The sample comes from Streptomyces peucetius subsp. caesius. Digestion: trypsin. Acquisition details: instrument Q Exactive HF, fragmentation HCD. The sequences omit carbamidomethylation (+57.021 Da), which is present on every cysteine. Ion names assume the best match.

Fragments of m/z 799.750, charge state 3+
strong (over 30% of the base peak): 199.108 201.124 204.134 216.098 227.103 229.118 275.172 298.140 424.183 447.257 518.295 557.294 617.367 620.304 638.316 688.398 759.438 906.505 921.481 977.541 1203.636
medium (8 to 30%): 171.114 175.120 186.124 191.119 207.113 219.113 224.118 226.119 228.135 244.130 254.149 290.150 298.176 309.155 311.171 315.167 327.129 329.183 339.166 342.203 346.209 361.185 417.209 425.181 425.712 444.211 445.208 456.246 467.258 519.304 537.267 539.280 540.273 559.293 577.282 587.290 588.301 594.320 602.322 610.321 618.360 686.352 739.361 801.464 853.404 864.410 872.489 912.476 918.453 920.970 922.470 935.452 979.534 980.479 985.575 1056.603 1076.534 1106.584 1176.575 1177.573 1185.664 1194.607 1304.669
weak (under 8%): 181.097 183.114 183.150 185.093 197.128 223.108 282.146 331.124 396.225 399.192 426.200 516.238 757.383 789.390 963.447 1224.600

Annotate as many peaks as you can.
171.114 internal-AV, 181.097 internal-TP-H2O, 186.124 y2-H2O, 191.119 internal-AF-CO, 199.108 internal-TP, 201.124 a2, 204.134 y2, 216.098 internal-NT, 219.113 internal-AF, 226.119 internal-ATA-H2O, 227.103 internal-PE, 228.135 internal-IN, 229.118 b2, 244.130 internal-ATA, 275.172 y3, 290.150 internal-AFA, 298.140 internal-PEA, 309.155 internal-PPN, 315.167 internal-ATAA, 327.129 internal-PND, 329.183 y4-NH3, 342.203 b3, 346.209 y4, 361.185 internal-AFAA, 424.183 internal-PPND, 444.211 internal-NDLT, 445.208 internal-PEAF, 447.257 y5, 456.246 b4, 518.295 y6, 537.267 internal-PPNDL, 539.280 b5-H2O, 540.273 b5-NH3, 557.294 b5, 602.322 y13++, 617.367 y7, 638.316 internal-PPNDLT, 688.398 y8, 759.438 y9, 906.505 y10, 920.970 y19++, 963.447 b9-NH3, 977.541 y11, 980.479 b9, 1076.534 b10-NH3, 1106.584 y12, 1177.573 b11-NH3, 1194.607 b11, 1203.636 y13

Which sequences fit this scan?
1. DLINTPPNDLTPEAFAAVATAAGK [very high, 99%]

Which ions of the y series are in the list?
y2, y3, y4, y5, y6, y7, y8, y9, y10, y11, y12, y13 and y19.

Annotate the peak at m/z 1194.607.
It is b11 at m/z 1194.607: the first 11 residues (DLINTPPNDLT), charge 1+.

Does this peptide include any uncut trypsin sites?
No site was missed.